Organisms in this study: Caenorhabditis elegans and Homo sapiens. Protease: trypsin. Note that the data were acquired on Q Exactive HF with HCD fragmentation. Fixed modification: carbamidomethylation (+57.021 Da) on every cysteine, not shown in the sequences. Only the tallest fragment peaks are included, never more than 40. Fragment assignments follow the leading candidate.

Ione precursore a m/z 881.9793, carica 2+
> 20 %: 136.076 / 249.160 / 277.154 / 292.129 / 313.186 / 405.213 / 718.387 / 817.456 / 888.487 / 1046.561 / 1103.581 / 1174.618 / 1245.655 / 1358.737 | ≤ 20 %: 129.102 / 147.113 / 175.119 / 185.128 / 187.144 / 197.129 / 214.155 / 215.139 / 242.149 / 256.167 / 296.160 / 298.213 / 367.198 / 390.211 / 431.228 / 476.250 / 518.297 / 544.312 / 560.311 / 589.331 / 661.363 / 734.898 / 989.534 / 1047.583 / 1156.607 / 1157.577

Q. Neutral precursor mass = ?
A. In daltons, 1761.944, from (m/z − 1.00728) × 2.

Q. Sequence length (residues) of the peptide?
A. It contains 18 residues.

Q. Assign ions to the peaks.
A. {"y1": 175.119, "y3": 390.211, "y5": 560.311, "y6": 661.363, "y7": 718.387, "y8": 817.456, "y9": 888.487, "y10": 989.534, "y11": 1046.561, "y12": 1103.581, "y13": 1174.618, "y14": 1245.655, "y15": 1358.737, "b2": 277.154, "b3": 405.213, "b4": 518.297, "b5": 589.331, "y13-H2O": 1156.607, "y16-H2O^2+": 734.898, "a2": 249.160, "internal LA": 185.128, "internal QL-CO": 214.155, "internal QL": 242.149, "internal LAA": 256.167, "internal YQ": 292.129, "internal QLA": 313.186, "internal YQLA": 476.250, "imm(Y)": 136.076}

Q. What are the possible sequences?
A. LYQLAAGGTAVGTGLNTR
Match confidence: very high

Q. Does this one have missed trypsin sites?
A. No site was missed.

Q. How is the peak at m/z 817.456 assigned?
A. At m/z 817.456 the ion is y8, which denotes the last 8 residues (VGTGLNTR), charge 1+.

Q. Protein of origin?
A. Probable fumarate hydratase, mitochondrial (fum-1, O17214, Caenorhabditis elegans), residues 260 to 277.